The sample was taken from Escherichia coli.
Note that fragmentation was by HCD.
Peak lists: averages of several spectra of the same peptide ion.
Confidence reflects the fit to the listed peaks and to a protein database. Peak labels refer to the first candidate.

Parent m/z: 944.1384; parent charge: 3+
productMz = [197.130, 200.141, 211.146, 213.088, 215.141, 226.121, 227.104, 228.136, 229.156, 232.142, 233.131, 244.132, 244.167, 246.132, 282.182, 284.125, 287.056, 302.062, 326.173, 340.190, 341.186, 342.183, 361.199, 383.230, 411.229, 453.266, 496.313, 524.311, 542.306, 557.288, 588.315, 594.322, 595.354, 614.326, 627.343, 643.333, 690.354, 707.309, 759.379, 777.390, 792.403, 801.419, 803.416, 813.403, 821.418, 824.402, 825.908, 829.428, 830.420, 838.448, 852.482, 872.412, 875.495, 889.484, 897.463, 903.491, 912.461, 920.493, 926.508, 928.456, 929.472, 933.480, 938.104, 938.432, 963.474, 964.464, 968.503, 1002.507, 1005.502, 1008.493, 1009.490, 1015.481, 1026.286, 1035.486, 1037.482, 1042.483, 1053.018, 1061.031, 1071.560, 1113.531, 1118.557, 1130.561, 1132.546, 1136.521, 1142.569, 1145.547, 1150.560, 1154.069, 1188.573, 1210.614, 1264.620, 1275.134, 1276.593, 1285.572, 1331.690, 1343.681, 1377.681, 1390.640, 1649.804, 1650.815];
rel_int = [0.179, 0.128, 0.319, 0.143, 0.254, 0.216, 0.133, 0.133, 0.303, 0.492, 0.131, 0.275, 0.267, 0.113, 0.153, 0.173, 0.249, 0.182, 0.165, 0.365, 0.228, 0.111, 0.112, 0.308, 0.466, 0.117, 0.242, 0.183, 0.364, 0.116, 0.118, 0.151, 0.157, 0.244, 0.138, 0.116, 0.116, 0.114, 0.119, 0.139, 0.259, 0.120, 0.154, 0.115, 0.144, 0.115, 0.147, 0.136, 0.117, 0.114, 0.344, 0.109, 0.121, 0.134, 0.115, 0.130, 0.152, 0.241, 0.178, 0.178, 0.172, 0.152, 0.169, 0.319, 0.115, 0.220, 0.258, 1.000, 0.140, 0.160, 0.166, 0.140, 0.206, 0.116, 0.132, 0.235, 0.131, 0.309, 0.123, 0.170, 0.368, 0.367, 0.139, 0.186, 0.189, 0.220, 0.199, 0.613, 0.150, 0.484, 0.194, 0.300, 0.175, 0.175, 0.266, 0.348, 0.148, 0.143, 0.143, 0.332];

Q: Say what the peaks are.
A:
232.14	y2
588.32	y5
792.40	y7
920.49	y8
1150.56	y10
1264.62	y11
1377.68	y12
1650.82	y14
825.91	y14++
968.50	y17++
1061.03	y19++
1118.56	y20++
1154.07	y21++
1210.61	y22++
1275.13	y23++
1331.69	y24++
282.18	b3
411.23	b4
524.31	b5
595.35	b6
903.49	y8-NH3
1132.55	y10-H2O
1145.55	y21-NH3++
1113.53	b21-NH3++
383.23	a4
496.31	a5
340.19	int. PLE

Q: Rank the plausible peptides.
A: APLEIADGQATISWLNN[Deamidated]DKGFQLDGR
Assignment confidence: 85%
Other candidates: APLEIADGQATISWLN[Deamidated]NDKGFQLDGR (confidence 15%)

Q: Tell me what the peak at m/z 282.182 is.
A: m/z 282.182 corresponds to b3, i.e. the first 3 residues (APL), charge 1+.

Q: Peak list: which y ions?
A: y2, y5, y7, y8, y10, y11, y12, y14, y17, y19, y20, y21, y22, y23 and y24.